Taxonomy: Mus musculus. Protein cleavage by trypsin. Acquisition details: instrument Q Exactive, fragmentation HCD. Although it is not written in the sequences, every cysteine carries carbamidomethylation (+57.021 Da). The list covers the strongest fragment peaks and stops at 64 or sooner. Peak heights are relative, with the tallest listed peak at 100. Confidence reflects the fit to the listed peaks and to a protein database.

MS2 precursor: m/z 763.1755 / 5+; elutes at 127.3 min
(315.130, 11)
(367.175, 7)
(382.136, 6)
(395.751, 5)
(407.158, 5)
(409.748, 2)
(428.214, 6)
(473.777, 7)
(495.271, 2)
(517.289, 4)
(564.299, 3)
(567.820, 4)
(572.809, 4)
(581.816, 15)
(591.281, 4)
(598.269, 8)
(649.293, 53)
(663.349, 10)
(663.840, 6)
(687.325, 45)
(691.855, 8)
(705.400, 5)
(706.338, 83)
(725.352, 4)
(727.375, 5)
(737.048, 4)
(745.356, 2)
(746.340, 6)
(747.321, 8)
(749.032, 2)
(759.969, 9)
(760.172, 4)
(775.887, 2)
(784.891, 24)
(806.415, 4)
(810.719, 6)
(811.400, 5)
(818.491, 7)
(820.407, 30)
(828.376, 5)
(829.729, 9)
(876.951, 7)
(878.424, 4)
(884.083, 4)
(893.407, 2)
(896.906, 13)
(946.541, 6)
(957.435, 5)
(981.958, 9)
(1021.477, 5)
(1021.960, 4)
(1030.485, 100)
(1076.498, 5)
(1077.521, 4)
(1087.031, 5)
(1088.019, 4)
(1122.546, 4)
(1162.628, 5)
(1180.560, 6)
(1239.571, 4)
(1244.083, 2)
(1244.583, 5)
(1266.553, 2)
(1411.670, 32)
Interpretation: THQKPIIQSEYGADAIPGIHEDPPRMFSEEYQK
P(correct): 99%
Modified residues: none; Formula: C169H255N45O54S; Calculated monoisotopic mass: 3810.8312 Da; Error: +2.6 ppm; Bond coverage: 17 of 32; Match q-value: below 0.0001; Protein match: Beta-glucuronidase (Gusb, P12265); Residues: 527-559
Ions assigned:
- internal GADA, 315.130
- b3, 367.175
- internal HED, 382.136
- internal YGAD, 407.158
- b7^2+, 409.748
- b8^2+, 473.777
- b4, 495.271
- b9^2+, 517.289
- b10-H2O^2+, 572.809
- b10^2+, 581.816
- y14^3+, 598.269
- y10-NH3^2+, 649.293
- b11^2+, 663.349
- y17^3+, 687.325
- b12^2+, 691.855
- b6, 705.400
- y11^2+, 706.338
- b13^2+, 727.375
- b14-H2O^2+, 775.887
- b14^2+, 784.891
- y21^3+, 810.719
- b15-H2O^2+, 811.400
- b7, 818.491
- b15^2+, 820.407
- y13^2+, 828.376
- y22^3+, 829.729
- b16^2+, 876.951
- y23^3+, 884.083
- y14^2+, 896.906
- b8, 946.541
- y16^2+, 981.958
- y17-H2O^2+, 1021.477
- y17-NH3^2+, 1021.960
- y17^2+, 1030.485
- y18^2+, 1087.031
- y19^2+, 1122.546
- b10, 1162.628
- y22^2+, 1244.083
- y22^2+ M+1, 1244.583
- y11, 1411.670